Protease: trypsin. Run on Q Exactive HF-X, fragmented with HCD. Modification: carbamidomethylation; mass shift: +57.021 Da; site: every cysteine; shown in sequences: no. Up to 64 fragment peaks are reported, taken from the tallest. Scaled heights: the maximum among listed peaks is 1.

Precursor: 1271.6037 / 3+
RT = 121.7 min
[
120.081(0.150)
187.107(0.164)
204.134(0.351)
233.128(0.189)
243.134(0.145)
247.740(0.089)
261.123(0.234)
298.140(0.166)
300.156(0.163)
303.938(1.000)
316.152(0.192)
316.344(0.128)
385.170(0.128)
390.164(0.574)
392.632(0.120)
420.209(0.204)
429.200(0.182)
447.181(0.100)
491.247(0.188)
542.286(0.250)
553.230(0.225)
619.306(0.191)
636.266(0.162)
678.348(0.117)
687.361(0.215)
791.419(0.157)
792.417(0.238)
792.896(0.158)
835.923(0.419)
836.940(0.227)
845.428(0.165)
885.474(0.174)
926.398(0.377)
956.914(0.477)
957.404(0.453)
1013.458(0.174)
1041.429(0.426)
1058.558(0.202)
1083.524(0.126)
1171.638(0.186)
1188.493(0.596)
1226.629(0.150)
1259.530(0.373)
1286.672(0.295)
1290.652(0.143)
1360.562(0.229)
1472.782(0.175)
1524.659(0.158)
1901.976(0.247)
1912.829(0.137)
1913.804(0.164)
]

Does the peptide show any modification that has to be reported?
Modifications to report: none.

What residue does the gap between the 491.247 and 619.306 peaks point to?
The gap amounts to 128.059; the matching residue is glutamine (Q) at residue mass 128.059.

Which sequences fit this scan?
ADIELFVNRLDSVESVLPYEYTAFDFCQASEGK
Reliability: 0.99

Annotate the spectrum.
120.08 (Imm-F); 187.11 (y2-17); 204.13 (y2); 233.13 (PY-28 internal); 243.13 (IE internal); 261.12 (PY internal); 300.16 (b3); 316.15 (y3-17); 390.16 (y7^2); 420.21 (y4); 429.20 (b4); 491.25 (y5); 542.29 (b5); 553.23 (PYEY internal); 619.31 (y6); 678.35 (b12-18^2); 687.36 (b12^2); 792.42 (b14-18^2); 792.90 (b14-17^2); 835.92 (b15-18^2); 885.47 (b16-18^2); 926.40 (y8); 956.91 (y16^2); 1013.46 (y17^2); 1041.43 (y9); 1058.56 (b9); 1171.64 (b10); 1188.49 (y10); 1259.53 (y11); 1286.67 (b11); 1360.56 (y12); 1472.78 (b13); 1912.83 (y16)